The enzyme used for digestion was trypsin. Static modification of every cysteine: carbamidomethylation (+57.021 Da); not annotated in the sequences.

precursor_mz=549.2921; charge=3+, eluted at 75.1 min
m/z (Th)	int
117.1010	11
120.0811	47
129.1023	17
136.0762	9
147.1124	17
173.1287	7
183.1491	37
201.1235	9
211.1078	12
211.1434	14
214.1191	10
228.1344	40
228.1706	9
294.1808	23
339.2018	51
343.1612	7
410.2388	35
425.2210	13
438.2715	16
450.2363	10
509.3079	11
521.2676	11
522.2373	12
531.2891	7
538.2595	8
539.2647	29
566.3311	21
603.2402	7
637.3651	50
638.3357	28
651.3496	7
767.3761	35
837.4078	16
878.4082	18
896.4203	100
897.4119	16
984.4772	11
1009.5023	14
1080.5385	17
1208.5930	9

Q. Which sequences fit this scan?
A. VQPIQAIEEVNMFK (confidence 99%)

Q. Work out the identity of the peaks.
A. 896.4203 = y7 | 339.2018 = int QPI | 637.3651 = b6 | 120.0811 = imm. F | 228.1344 = b2 | 183.1491 = int PI-CO | 767.3761 = y6 | 410.2388 = int PIQA | 539.2647 = y4 | 638.3357 = y5 | 294.1808 = y2 | 566.3311 = b5 | 878.4082 = y7-H2O | 129.1023 = y1-H2O | 147.1124 = y1 | 1080.5385 = y9 | 438.2715 = b4 | 1009.5023 = y8 | 211.1434 = int PI | 425.2210 = y3 | 211.1078 = b2-NH3 | 522.2373 = y4-NH3 | 214.1191 = int VN | 1208.5930 = y10 | 343.1612 = int EVN